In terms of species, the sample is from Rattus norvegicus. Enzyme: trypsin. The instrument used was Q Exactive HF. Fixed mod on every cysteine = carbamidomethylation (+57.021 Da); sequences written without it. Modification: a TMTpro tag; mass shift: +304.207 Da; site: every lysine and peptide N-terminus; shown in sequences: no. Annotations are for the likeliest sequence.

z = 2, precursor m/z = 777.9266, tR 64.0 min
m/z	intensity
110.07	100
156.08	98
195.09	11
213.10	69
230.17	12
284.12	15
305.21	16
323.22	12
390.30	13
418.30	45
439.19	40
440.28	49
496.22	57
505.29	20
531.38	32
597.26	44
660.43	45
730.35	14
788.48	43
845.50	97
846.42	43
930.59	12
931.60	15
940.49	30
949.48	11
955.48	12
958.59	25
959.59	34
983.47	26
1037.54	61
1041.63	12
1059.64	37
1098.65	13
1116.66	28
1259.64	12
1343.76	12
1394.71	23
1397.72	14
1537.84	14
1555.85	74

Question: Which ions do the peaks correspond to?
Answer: y(1) = 156.08 | y(2) = 213.10 | y(4) = 439.19 | y(5) = 496.22 | y(6) = 597.26 | b(1) = 418.30 | b(2) = 531.38 | b(3) = 660.43 | b(4) = 788.48 | b(5) = 845.50 | b(6) = 958.59 | b(7) = 1059.64 | b(8) = 1116.66 | y(2)-H2O = 195.09 | b(7)-H2O = 1041.63 | b(8)-H2O = 1098.65 | a(1) = 390.30 | a(6) = 930.59 | GPE internal = 284.12 | Imm-H = 110.07 | intact tag = 305.21

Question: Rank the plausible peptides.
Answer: LLEQGITGPEGH, probability 99%

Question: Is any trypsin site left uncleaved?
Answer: No, none.

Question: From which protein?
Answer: Dihydropyrimidinase-related protein 4 (Dpysl4, Q62951), residues 204 to 215.

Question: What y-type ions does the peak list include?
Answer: y1, y2, y4, y5 and y6.